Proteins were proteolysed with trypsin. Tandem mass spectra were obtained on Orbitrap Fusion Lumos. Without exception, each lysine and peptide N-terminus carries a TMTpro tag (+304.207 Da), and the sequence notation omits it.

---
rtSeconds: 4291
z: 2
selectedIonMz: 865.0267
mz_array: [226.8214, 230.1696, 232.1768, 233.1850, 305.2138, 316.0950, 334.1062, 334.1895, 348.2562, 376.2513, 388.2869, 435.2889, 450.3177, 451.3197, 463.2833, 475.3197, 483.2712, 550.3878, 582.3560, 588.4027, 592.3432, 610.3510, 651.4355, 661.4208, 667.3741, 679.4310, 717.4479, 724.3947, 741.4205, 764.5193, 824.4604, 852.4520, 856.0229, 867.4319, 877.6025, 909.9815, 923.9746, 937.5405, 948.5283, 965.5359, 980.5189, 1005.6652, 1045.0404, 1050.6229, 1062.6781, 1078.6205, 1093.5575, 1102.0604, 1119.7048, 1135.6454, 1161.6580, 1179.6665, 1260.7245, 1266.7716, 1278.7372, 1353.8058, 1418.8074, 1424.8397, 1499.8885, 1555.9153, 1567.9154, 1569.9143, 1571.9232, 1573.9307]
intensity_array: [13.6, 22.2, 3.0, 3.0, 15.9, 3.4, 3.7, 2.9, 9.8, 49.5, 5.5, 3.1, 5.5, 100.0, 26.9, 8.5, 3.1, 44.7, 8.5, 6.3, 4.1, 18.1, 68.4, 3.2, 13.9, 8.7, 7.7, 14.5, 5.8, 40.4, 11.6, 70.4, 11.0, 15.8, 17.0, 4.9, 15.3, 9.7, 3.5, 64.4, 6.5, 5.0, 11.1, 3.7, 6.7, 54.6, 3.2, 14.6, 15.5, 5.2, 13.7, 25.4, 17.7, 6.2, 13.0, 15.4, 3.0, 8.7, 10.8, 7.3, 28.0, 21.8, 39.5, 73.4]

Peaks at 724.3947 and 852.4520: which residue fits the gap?
Observed 128.0573, residue mass 128.0586, matched to glutamine (Q).

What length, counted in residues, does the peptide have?
A total of 11 residues.

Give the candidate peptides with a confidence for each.
ASFGGQIITVK (prob. 0.99)

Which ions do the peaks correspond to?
{"305.2138": "intact tag", "348.2562": "a1+", "376.2513": "b1+", "435.2889": "a2+", "451.3197": "y1+", "463.2833": "b2+", "550.3878": "y2+", "582.3560": "a3+", "592.3432": "b3-H2O+", "610.3510": "b3+", "651.4355": "y3+", "667.3741": "b4+", "724.3947": "b5+", "764.5193": "y4+", "824.4604": "a6+", "852.4520": "b6+", "856.0229": "precursor-H2O++", "877.6025": "y5+", "937.5405": "a7+", "965.5359": "b7+", "1005.6652": "y6+", "1050.6229": "a8+", "1062.6781": "y7+", "1078.6205": "b8+", "1119.7048": "y8+", "1161.6580": "b9-H2O+", "1179.6665": "b9+", "1260.7245": "b10-H2O+", "1266.7716": "y9+", "1278.7372": "b10+", "1353.8058": "y10+"}